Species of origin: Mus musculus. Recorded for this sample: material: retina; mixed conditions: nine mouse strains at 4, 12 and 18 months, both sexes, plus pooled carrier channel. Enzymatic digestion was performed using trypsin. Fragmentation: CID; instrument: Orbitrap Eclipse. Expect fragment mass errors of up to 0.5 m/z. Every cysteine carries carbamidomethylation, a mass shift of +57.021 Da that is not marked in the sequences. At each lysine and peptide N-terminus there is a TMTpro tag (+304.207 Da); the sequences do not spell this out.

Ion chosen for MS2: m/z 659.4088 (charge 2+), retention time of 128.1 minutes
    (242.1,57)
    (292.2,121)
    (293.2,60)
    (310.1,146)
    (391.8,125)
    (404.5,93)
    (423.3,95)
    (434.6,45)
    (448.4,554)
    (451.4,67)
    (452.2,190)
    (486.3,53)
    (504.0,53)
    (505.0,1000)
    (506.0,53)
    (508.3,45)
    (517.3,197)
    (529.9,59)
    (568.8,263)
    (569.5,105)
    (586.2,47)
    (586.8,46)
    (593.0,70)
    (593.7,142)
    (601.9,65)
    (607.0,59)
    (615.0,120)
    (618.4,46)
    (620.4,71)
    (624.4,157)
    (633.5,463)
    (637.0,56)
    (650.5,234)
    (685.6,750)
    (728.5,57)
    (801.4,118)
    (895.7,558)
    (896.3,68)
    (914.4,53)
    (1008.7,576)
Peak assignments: 310.1 = y2 +QY | 423.3 = y3 +L | 633.5 = y5 +PI | 801.4 = y7 +PA | 517.3 = b2 +VL | 685.6 = b4 +PA | 895.7 = b6 +PI | 1008.7 = b7 +L | 292.2 = y2-18 | 650.5 = precursor-18^2
Peptide call: VLPAPILQY
Posterior probability: 0.99
Modifications: only the fixed ones; Theoretical neutral mass: 1316.8029 Da; Precursor error: +0.1 ppm; Cleavages seen: 4 of 8; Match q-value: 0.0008; Organism: Mus musculus; Cleavage: one end was not made by the enzyme; Order not fixed by the main ion series: V1-L2, P3-A4, P5-I6, Q8-Y9